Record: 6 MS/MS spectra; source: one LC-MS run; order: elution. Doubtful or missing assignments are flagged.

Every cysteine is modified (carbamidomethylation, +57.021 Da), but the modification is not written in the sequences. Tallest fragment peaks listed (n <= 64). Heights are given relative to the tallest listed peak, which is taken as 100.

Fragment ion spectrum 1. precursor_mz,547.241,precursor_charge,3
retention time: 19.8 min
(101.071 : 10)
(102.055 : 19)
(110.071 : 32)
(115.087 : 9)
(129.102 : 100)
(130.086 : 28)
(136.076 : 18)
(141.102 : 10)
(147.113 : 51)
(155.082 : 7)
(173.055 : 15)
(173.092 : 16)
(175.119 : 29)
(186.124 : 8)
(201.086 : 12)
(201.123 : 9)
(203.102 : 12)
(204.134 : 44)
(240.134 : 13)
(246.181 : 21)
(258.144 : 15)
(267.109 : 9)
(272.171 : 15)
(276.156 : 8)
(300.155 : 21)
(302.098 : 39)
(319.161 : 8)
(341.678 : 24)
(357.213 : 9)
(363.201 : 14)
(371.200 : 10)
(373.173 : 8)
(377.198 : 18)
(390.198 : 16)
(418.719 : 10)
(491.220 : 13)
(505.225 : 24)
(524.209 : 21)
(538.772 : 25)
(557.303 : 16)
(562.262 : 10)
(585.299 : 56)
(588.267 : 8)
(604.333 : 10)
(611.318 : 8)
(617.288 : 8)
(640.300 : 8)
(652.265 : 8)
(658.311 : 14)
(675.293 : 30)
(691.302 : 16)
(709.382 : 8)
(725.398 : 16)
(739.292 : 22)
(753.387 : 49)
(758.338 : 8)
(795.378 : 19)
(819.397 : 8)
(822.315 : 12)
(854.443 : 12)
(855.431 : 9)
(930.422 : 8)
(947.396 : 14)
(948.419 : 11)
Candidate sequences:
1) VCMFSNM[+15.9949]TNYEVK with an M+1 precursor - 0.35
2) VCM[+15.9949]FSNMTNYEVK with an M+1 precursor - 0.20
Annotated peaks for the leading candidate:
(101.071 : 10) [?]
(102.055 : 19) [E immonium]
(110.071 : 32) [?]
(115.087 : 9) [?]
(129.102 : 100) [y1-H2O]
(130.086 : 28) [y1-NH3]
(136.076 : 18) [Y immonium]
(141.102 : 10) [?]
(147.113 : 51) [y1]
(155.082 : 7) [?]
(173.055 : 15) [?]
(173.092 : 16) [?]
(175.119 : 29) [?]
(186.124 : 8) [?]
(201.086 : 12) [?]
(201.123 : 9) [?]
(203.102 : 12) [?]
(204.134 : 44) [?]
(240.134 : 13) [?]
(246.181 : 21) [y2]
(258.144 : 15) [?]
(267.109 : 9) [?]
(272.171 : 15) [?]
(276.156 : 8) [?]
(300.155 : 21) [?]
(302.098 : 39) [?]
(319.161 : 8) [?]
(341.678 : 24) [?]
(357.213 : 9) [y3-H2O]
(363.201 : 14) [?]
(371.200 : 10) [?]
(373.173 : 8) [?]
(377.198 : 18) [y6^2]
(390.198 : 16) [?]
(418.719 : 10) [?]
(491.220 : 13) [?]
(505.225 : 24) [?]
(524.209 : 21) [?]
(538.772 : 25) [?]
(557.303 : 16) [?]
(562.262 : 10) [?]
(585.299 : 56) [?]
(588.267 : 8) [?]
(604.333 : 10) [?]
(611.318 : 8) [?]
(617.288 : 8) [?]
(640.300 : 8) [?]
(652.265 : 8) [?]
(658.311 : 14) [?]
(675.293 : 30) [?]
(691.302 : 16) [?]
(709.382 : 8) [?]
(725.398 : 16) [?]
(739.292 : 22) [b6]
(753.387 : 49) [y6]
(758.338 : 8) [?]
(795.378 : 19) [?]
(819.397 : 8) [?]
(822.315 : 12) [?]
(854.443 : 12) [?]
(855.431 : 9) [?]
(930.422 : 8) [?]
(947.396 : 14) [?]
(948.419 : 11) [?]

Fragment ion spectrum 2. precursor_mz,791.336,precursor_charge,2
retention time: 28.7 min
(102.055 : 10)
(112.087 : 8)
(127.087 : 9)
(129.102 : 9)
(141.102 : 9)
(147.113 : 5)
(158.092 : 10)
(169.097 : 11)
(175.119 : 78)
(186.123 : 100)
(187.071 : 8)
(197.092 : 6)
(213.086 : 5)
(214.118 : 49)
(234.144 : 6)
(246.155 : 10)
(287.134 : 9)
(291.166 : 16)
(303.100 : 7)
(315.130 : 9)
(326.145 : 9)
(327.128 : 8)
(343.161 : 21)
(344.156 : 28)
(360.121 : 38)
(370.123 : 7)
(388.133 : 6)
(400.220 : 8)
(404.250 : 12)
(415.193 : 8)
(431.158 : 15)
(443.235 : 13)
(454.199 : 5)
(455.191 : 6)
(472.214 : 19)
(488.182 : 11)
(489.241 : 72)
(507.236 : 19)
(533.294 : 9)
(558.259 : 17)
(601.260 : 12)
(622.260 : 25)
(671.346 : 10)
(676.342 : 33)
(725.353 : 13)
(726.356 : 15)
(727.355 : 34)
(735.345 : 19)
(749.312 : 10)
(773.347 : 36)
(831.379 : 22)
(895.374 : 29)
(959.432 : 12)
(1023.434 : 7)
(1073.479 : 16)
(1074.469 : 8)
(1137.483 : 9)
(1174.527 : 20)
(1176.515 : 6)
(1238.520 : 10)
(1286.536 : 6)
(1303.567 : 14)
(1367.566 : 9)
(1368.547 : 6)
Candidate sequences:
1) NVETNQCLDNM[+15.9949]AR with an M+1 precursor - 0.85
2) NVETN[+0.9840]QCLDNM[+15.9949]AR - 0.05
Annotated peaks for the leading candidate:
(102.055 : 10) [E immonium]
(112.087 : 8) [R-NH3 immonium]
(127.087 : 9) [?]
(129.102 : 9) [?]
(141.102 : 9) [?]
(147.113 : 5) [?]
(158.092 : 10) [y1-NH3]
(169.097 : 11) [?]
(175.119 : 78) [y1]
(186.123 : 100) [a2]
(187.071 : 8) [?]
(197.092 : 6) [b2-NH3]
(213.086 : 5) [?]
(214.118 : 49) [b2]
(234.144 : 6) [?]
(246.155 : 10) [y2]
(287.134 : 9) [?]
(291.166 : 16) [?]
(303.100 : 7) [?]
(315.130 : 9) [?]
(326.145 : 9) [int. TNQ-H2O]
(327.128 : 8) [?]
(343.161 : 21) [b3]
(344.156 : 28) [int. TNQ]
(360.121 : 38) [?]
(370.123 : 7) [?]
(388.133 : 6) [?]
(400.220 : 8) [?]
(404.250 : 12) [?]
(415.193 : 8) [?]
(431.158 : 15) [?]
(443.235 : 13) [y4-CH4SO]
(454.199 : 5) [?]
(455.191 : 6) [?]
(472.214 : 19) [?]
(488.182 : 11) [?]
(489.241 : 72) [?]
(507.236 : 19) [y4]
(533.294 : 9) [?]
(558.259 : 17) [b5]
(601.260 : 12) [?]
(622.260 : 25) [y5]
(671.346 : 10) [y6-CH4SO]
(676.342 : 33) [?]
(725.353 : 13) [?]
(726.356 : 15) [?]
(727.355 : 34) [?]
(735.345 : 19) [y6]
(749.312 : 10) [?]
(773.347 : 36) [?]
(831.379 : 22) [y7-CH4SO]
(895.374 : 29) [y7]
(959.432 : 12) [b8]
(1023.434 : 7) [y8]
(1073.479 : 16) [y9-CH4SO]
(1074.469 : 8) [?]
(1137.483 : 9) [y9]
(1174.527 : 20) [y10-CH4SO]
(1176.515 : 6) [?]
(1238.520 : 10) [y10]
(1286.536 : 6) [?]
(1303.567 : 14) [y11-CH4SO]
(1367.566 : 9) [y11]
(1368.547 : 6) [?]

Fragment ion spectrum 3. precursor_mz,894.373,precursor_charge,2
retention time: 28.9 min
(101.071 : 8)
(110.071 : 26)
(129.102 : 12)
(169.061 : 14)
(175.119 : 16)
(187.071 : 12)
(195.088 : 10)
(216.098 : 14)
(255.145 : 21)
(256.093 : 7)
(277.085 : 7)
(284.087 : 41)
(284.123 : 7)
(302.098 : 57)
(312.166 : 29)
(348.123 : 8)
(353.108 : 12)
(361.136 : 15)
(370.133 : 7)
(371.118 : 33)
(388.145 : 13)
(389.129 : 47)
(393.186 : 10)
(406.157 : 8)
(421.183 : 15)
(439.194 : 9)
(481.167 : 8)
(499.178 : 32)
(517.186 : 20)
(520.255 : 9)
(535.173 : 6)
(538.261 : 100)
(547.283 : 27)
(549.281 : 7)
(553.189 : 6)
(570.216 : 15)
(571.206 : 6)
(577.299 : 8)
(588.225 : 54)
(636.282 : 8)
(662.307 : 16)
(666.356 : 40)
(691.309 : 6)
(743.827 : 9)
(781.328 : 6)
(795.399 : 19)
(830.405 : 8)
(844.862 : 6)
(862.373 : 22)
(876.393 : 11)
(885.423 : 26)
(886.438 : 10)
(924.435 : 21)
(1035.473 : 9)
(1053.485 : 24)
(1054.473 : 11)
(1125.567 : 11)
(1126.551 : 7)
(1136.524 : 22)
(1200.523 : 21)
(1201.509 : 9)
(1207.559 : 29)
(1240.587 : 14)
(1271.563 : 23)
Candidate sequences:
1) [+27.9949]-GTDSQAM[+15.9949]EEEKPEGHV - 0.90
Annotated peaks:
(101.071 : 8) [Q immonium]
(110.071 : 26) [H immonium]
(129.102 : 12) [?]
(169.061 : 14) [b2-H2O]
(175.119 : 16) [?]
(187.071 : 12) [b2]
(195.088 : 10) [int. GH]
(216.098 : 14) [int. SQ]
(255.145 : 21) [y2]
(256.093 : 7) [?]
(277.085 : 7) [int. M[+15.9949]E]
(284.087 : 41) [b3-H2O]
(284.123 : 7) [int. PEG]
(302.098 : 57) [b3]
(312.166 : 29) [y3]
(348.123 : 8) [int. AM[+15.9949]E]
(353.108 : 12) [?]
(361.136 : 15) [a4]
(370.133 : 7) [?]
(371.118 : 33) [b4-H2O]
(388.145 : 13) [?]
(389.129 : 47) [b4]
(393.186 : 10) [?]
(406.157 : 8) [?]
(421.183 : 15) [int. PEGH]
(439.194 : 9) [?]
(481.167 : 8) [?]
(499.178 : 32) [b5-H2O]
(517.186 : 20) [b5]
(520.255 : 9) [y5-H2O]
(535.173 : 6) [int. M[+15.9949]EEE]
(538.261 : 100) [y5]
(547.283 : 27) [?]
(549.281 : 7) [?]
(553.189 : 6) [?]
(570.216 : 15) [b6-H2O]
(571.206 : 6) [?]
(577.299 : 8) [?]
(588.225 : 54) [b6]
(636.282 : 8) [y11^2]
(662.307 : 16) [?]
(666.356 : 40) [y6]
(691.309 : 6) [y12-H2O^2]
(743.827 : 9) [y13^2]
(781.328 : 6) [?]
(795.399 : 19) [y7]
(830.405 : 8) [?]
(844.862 : 6) [?]
(862.373 : 22) [precursor-CH4SO^2]
(876.393 : 11) [?]
(885.423 : 26) [?]
(886.438 : 10) [?]
(924.435 : 21) [y8]
(1035.473 : 9) [y9-H2O]
(1053.485 : 24) [y9]
(1054.473 : 11) [?]
(1125.567 : 11) [?]
(1126.551 : 7) [?]
(1136.524 : 22) [y10-CH4SO]
(1200.523 : 21) [y10]
(1201.509 : 9) [?]
(1207.559 : 29) [y11-CH4SO]
(1240.587 : 14) [?]
(1271.563 : 23) [y11]

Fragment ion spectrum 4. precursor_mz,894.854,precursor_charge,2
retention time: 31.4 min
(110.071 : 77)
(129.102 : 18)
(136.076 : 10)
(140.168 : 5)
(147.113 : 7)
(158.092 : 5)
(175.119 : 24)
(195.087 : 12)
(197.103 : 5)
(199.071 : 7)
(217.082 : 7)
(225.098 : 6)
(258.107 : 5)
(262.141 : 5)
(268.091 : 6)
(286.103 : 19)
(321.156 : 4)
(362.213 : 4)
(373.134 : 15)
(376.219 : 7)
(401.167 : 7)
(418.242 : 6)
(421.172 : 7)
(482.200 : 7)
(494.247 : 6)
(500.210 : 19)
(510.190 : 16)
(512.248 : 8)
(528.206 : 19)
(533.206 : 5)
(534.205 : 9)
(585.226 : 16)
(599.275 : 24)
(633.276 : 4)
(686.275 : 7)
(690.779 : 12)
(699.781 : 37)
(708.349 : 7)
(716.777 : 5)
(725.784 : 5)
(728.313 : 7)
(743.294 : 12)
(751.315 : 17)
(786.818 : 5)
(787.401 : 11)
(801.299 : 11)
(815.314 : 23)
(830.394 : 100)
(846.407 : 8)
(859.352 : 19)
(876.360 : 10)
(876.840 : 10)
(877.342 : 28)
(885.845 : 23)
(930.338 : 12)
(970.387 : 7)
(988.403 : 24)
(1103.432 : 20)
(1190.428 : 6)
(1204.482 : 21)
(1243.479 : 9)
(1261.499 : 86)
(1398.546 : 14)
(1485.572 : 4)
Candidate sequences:
1) [+27.9949]-STSSHGTDEMESSSYR - 0.90
Annotated peaks:
(110.071 : 77) [H immonium]
(129.102 : 18) [?]
(136.076 : 10) [Y immonium]
(140.168 : 5) [?]
(147.113 : 7) [?]
(158.092 : 5) [y1-NH3]
(175.119 : 24) [y1]
(195.087 : 12) [int. HG]
(197.103 : 5) [int. SH-CO]
(199.071 : 7) [b2-H2O]
(217.082 : 7) [b2]
(225.098 : 6) [int. SH]
(258.107 : 5) [?]
(262.141 : 5) [?]
(268.091 : 6) [?]
(286.103 : 19) [b3-H2O]
(321.156 : 4) [y2-NH3]
(362.213 : 4) [?]
(373.134 : 15) [b4-H2O]
(376.219 : 7) [?]
(401.167 : 7) [?]
(418.242 : 6) [?]
(421.172 : 7) [?]
(482.200 : 7) [?]
(494.247 : 6) [?]
(500.210 : 19) [a5]
(510.190 : 16) [b5-H2O]
(512.248 : 8) [y4]
(528.206 : 19) [b5]
(533.206 : 5) [?]
(534.205 : 9) [?]
(585.226 : 16) [b6]
(599.275 : 24) [y5]
(633.276 : 4) [?]
(686.275 : 7) [b7]
(690.779 : 12) [y12-H2O^2]
(699.781 : 37) [y12^2]
(708.349 : 7) [?]
(716.777 : 5) [?]
(725.784 : 5) [?]
(728.313 : 7) [y6]
(743.294 : 12) [y13^2]
(751.315 : 17) [?]
(786.818 : 5) [y14^2]
(787.401 : 11) [?]
(801.299 : 11) [b8]
(815.314 : 23) [?]
(830.394 : 100) [?]
(846.407 : 8) [?]
(859.352 : 19) [y7]
(876.360 : 10) [?]
(876.840 : 10) [?]
(877.342 : 28) [?]
(885.845 : 23) [precursor-H2O^2]
(930.338 : 12) [b9]
(970.387 : 7) [y8-H2O]
(988.403 : 24) [y8]
(1103.432 : 20) [y9]
(1190.428 : 6) [b11]
(1204.482 : 21) [y10]
(1243.479 : 9) [y11-H2O]
(1261.499 : 86) [y11]
(1398.546 : 14) [y12]
(1485.572 : 4) [y13]

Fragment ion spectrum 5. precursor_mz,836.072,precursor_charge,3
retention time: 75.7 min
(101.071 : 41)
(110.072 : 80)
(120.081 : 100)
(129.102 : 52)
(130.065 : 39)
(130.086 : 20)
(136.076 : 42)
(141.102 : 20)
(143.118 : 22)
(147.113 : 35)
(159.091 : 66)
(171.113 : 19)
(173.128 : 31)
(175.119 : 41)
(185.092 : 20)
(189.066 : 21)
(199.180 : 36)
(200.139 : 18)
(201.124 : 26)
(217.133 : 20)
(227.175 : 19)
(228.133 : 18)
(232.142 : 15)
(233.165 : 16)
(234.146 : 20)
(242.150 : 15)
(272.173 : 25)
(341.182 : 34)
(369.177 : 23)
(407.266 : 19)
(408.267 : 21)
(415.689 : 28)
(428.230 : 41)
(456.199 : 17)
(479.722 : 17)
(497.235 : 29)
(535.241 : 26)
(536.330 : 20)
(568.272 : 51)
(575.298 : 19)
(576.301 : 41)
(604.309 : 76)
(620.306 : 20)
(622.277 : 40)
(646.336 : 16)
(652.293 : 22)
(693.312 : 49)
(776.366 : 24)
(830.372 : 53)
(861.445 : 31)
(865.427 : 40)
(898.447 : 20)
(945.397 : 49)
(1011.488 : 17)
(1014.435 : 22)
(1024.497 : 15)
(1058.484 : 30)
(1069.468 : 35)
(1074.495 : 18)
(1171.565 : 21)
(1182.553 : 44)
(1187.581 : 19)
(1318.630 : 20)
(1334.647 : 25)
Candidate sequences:
1) ESGLQAAHPN[-17.0265]SIFLIDHAWTCR - 0.30
Annotated peaks:
(101.071 : 41) [Q immonium]
(110.072 : 80) [H immonium]
(120.081 : 100) [F immonium]
(129.102 : 52) [?]
(130.065 : 39) [?]
(130.086 : 20) [?]
(136.076 : 42) [?]
(141.102 : 20) [?]
(143.118 : 22) [?]
(147.113 : 35) [?]
(159.091 : 66) [W immonium]
(171.113 : 19) [?]
(173.128 : 31) [?]
(175.119 : 41) [y1]
(185.092 : 20) [?]
(189.066 : 21) [?]
(199.180 : 36) [?]
(200.139 : 18) [?]
(201.124 : 26) [?]
(217.133 : 20) [?]
(227.175 : 19) [?]
(228.133 : 18) [?]
(232.142 : 15) [?]
(233.165 : 16) [?]
(234.146 : 20) [?]
(242.150 : 15) [?]
(272.173 : 25) [?]
(341.182 : 34) [?]
(369.177 : 23) [b4-H2O]
(407.266 : 19) [?]
(408.267 : 21) [?]
(415.689 : 28) [y6^2]
(428.230 : 41) [?]
(456.199 : 17) [?]
(479.722 : 17) [?]
(497.235 : 29) [b5-H2O]
(535.241 : 26) [?]
(536.330 : 20) [?]
(568.272 : 51) [b6-H2O]
(575.298 : 19) [?]
(576.301 : 41) [?]
(604.309 : 76) [?]
(620.306 : 20) [?]
(622.277 : 40) [y4]
(646.336 : 16) [?]
(652.293 : 22) [?]
(693.312 : 49) [y5]
(776.366 : 24) [b8-H2O]
(830.372 : 53) [y6]
(861.445 : 31) [?]
(865.427 : 40) [?]
(898.447 : 20) [b17-H2O^2]
(945.397 : 49) [y7]
(1011.488 : 17) [?]
(1014.435 : 22) [?]
(1024.497 : 15) [?]
(1058.484 : 30) [y8]
(1069.468 : 35) [?]
(1074.495 : 18) [?]
(1171.565 : 21) [y9]
(1182.553 : 44) [?]
(1187.581 : 19) [?]
(1318.630 : 20) [y10]
(1334.647 : 25) [?]

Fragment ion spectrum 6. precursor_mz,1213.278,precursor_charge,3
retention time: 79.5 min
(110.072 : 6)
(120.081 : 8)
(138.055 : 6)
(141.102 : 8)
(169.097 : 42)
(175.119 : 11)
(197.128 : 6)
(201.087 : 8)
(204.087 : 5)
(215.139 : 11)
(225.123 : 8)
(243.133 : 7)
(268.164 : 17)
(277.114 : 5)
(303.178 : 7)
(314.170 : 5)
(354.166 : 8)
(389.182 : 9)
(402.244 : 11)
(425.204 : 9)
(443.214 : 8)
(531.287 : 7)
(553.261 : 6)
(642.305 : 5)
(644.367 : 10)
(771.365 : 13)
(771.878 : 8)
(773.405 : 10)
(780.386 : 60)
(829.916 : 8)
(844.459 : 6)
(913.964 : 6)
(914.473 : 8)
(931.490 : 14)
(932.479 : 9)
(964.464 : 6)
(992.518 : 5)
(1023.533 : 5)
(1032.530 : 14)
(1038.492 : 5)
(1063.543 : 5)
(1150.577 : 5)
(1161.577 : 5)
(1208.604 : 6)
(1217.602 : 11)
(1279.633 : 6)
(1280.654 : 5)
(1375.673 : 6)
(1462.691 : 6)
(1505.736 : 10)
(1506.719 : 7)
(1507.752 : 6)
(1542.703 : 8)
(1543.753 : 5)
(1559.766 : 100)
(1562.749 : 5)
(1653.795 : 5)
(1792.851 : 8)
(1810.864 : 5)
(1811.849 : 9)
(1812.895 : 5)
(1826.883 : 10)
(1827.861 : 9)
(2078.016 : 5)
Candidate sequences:
1) EIEAAGEALQSVHAVFSAPAVPSGTGQTSAELEVQR with an M+1 precursor - 0.95
Annotated peaks:
(110.072 : 6) [H immonium]
(120.081 : 8) [F immonium]
(138.055 : 6) [?]
(141.102 : 8) [int. AP-CO]
(169.097 : 42) [int. AP]
(175.119 : 11) [y1]
(197.128 : 6) [int. VP]
(201.087 : 8) [int. EA]
(204.087 : 5) [?]
(215.139 : 11) [a2]
(225.123 : 8) [b2-H2O]
(243.133 : 7) [b2]
(268.164 : 17) [int. PAV]
(277.114 : 5) [?]
(303.178 : 7) [y2]
(314.170 : 5) [int. IEA]
(354.166 : 8) [b3-H2O]
(389.182 : 9) [?]
(402.244 : 11) [y3]
(425.204 : 9) [b4-H2O]
(443.214 : 8) [b4]
(531.287 : 7) [y4]
(553.261 : 6) [b6-H2O]
(642.305 : 5) [?]
(644.367 : 10) [y5]
(771.365 : 13) [b8]
(771.878 : 8) [y15-NH3^2]
(773.405 : 10) [y6]
(780.386 : 60) [y15^2]
(829.916 : 8) [y16^2]
(844.459 : 6) [y7]
(913.964 : 6) [y18^2]
(914.473 : 8) [y8-NH3]
(931.490 : 14) [y8]
(932.479 : 9) [?]
(964.464 : 6) [?]
(992.518 : 5) [?]
(1023.533 : 5) [?]
(1032.530 : 14) [y9]
(1038.492 : 5) [?]
(1063.543 : 5) [?]
(1150.577 : 5) [?]
(1161.577 : 5) [?]
(1208.604 : 6) [?]
(1217.602 : 11) [y11]
(1279.633 : 6) [?]
(1280.654 : 5) [?]
(1375.673 : 6) [y13]
(1462.691 : 6) [y14]
(1505.736 : 10) [b15]
(1506.719 : 7) [?]
(1507.752 : 6) [?]
(1542.703 : 8) [?]
(1543.753 : 5) [?]
(1559.766 : 100) [y15]
(1562.749 : 5) [?]
(1653.795 : 5) [?]
(1792.851 : 8) [b18-H2O]
(1810.864 : 5) [b18]
(1811.849 : 9) [?]
(1812.895 : 5) [?]
(1826.883 : 10) [?]
(1827.861 : 9) [?]
(2078.016 : 5) [b21]

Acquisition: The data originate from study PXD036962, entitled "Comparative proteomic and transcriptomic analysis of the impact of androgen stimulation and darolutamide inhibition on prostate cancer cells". Species: Homo sapiens. Sample details: strain: VCaP; material: prostate cancer cell line. Protease for the digest: trypsin. The instrument in this experiment was Q Exactive Plus; ions were fragmented by HCD.